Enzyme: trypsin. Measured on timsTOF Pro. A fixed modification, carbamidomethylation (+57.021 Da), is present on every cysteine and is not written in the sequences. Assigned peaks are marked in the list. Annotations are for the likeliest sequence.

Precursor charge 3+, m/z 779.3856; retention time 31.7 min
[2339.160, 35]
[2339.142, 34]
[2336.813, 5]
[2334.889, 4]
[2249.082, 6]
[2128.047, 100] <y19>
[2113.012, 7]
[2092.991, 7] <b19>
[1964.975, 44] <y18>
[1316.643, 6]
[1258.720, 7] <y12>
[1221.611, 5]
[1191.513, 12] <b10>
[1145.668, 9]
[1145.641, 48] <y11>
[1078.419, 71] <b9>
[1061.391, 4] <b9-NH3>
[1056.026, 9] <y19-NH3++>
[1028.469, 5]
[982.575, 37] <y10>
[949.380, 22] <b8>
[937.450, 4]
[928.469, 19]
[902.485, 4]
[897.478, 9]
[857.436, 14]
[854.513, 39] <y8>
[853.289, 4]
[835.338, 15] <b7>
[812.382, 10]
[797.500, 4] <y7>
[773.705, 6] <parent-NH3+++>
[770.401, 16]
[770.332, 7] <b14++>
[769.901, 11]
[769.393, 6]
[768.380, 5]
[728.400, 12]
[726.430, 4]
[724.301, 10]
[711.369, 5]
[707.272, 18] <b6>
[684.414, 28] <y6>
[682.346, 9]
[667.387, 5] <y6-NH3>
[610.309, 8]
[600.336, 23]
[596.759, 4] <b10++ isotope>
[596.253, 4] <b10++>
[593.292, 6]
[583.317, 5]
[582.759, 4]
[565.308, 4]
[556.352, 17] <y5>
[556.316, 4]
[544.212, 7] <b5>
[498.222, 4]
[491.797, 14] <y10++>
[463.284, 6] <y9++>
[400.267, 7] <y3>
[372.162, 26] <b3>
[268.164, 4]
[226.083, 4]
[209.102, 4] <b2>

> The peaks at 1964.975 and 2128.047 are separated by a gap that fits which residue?
Delta = 163.072; match: tyrosine (Y) (residue mass 163.063).

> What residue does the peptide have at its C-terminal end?
Residue: lysine (K).

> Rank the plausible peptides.
AHYGDYQNEIYGAGLQGVRPK
Chance of being right: 0.99

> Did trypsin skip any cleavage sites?
Missed sites: 0.